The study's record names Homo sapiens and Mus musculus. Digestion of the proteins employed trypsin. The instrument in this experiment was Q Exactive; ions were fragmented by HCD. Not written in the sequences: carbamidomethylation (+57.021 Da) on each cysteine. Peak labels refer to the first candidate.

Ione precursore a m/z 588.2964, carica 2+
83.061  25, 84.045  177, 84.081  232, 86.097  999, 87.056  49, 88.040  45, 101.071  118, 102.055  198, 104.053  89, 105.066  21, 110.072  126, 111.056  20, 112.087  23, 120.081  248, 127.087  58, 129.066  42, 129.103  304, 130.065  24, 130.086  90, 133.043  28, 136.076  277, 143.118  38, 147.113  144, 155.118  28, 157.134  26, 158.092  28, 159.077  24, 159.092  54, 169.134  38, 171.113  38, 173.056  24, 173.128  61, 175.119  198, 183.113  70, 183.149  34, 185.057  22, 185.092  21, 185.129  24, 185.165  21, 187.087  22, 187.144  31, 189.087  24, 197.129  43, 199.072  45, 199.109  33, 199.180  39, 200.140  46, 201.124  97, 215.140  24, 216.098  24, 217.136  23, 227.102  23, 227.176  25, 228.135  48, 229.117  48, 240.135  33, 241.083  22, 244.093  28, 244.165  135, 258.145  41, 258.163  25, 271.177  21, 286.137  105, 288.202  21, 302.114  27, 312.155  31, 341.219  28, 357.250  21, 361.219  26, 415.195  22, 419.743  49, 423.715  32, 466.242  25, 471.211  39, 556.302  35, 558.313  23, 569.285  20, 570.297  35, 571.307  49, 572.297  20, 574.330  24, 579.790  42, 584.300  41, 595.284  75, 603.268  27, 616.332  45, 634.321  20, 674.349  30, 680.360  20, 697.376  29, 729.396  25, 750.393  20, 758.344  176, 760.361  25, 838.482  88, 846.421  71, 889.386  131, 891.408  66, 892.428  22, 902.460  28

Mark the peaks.
  147.113 y1
  244.165 y2
  357.250 y3
  846.421 y7
  423.715 y7^2+
  201.124 b2
  129.103 y1-18
  130.086 y1-17
  183.113 b2-18
  312.155 b3-18
  173.128 a2
  603.268 int. PTMCI
  84.045 Imm-E-18
  84.081 Imm-K-17
  86.097 Imm-L/I
  102.055 Imm-E
  104.053 Imm-M
  133.043 Imm-C(cam)

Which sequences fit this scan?
LSEPTMCIPK [99%]
Likely co-fragmented peptide: DGLMYEQYR/2 at m/z 587.76, with b2 173.056, y1 175.119, y3 466.242, y4 595.284, y5 758.344, y6 889.386